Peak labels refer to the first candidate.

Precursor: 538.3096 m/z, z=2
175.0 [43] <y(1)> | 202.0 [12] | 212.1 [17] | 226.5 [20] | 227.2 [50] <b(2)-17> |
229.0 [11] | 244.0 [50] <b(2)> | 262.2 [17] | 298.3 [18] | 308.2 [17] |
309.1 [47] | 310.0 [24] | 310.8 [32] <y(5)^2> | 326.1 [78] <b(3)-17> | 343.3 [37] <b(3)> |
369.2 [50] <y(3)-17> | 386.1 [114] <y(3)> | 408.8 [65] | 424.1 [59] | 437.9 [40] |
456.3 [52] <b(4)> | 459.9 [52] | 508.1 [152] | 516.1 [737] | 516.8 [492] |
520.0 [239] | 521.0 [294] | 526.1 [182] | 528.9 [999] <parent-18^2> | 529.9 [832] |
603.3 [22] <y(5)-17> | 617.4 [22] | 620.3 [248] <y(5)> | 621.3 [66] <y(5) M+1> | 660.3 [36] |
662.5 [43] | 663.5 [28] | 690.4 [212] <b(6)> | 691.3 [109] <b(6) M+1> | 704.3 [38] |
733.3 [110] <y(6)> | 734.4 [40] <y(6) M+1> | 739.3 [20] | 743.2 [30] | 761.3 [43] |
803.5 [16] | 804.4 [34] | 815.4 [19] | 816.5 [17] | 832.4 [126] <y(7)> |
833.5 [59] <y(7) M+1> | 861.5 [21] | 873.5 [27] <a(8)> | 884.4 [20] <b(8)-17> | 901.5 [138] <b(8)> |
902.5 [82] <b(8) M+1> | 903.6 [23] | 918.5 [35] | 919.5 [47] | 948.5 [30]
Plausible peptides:
#1 SRVLPHPNR (near certain, 99%)
Modifications: none; Molecular formula: C46H78N18O12; Calculated monoisotopic mass: 1074.6047 Da; Precursor mass error: -0.0 ppm; Matched intensity: 42%; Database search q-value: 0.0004; Protein match: Y-box-binding protein 3 (YBX3, P16989); Taxon: Homo sapiens; Neutral mass: 1074.605 Da

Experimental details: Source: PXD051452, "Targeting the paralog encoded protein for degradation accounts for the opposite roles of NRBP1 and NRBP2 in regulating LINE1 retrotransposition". The sample comes from Homo sapiens. CHAPS lysis, anti-NRBP1/2 or IgG immunoprecipitation on Protein G Dynabeads, 4–12% Bis-Tris gel, in-gel trypsin digestion; nanoLC C18 on LTQ Orbitrap XL (TOP5) or Orbitrap Elite (TOP25), data-dependent acquisition. Recorded for this sample: strain: MCF-7; material: cells; extract: immunoprecipitate, in-gel trypsin digest. Proteolytic enzyme: trypsin. MS2 resolution: low (0.5 m/z tolerance).